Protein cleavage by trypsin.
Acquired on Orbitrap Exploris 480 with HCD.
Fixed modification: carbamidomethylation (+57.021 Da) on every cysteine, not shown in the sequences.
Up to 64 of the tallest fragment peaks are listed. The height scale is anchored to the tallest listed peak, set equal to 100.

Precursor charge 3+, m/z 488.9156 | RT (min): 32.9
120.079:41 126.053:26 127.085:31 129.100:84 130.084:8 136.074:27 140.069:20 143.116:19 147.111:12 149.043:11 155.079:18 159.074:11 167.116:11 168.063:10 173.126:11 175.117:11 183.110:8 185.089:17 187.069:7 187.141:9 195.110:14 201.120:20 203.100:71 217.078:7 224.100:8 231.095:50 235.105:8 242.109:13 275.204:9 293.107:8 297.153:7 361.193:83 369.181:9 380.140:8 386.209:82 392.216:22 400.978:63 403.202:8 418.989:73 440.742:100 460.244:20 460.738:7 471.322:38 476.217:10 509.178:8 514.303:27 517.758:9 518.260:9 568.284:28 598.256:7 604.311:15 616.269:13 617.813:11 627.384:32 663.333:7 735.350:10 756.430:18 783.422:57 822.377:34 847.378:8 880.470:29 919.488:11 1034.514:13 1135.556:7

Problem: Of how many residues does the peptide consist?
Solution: The peptide is 13 residues long.

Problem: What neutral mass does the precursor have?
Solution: Result 1463.725 Da; calc: (m/z − 1.00728) × 3.

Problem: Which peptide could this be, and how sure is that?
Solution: TEVTDYELKPGGR (very strong)

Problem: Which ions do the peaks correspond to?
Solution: y1 (175.117), y4 (386.209), y5 (514.303), y6 (627.384), y7 (756.430), y8 (919.488), y8^2 (460.244), y9 (1034.514), y9^2 (517.758), y10 (1135.556), y10^2 (568.284), y11^2 (617.813), b2 (231.095), y4-NH3 (369.181), a2 (203.100), internal TDY (380.140), internal TDYE (509.178), Y immonium (136.074), y9^2 isotope (518.260)

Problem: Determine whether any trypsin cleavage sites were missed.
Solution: No missed sites.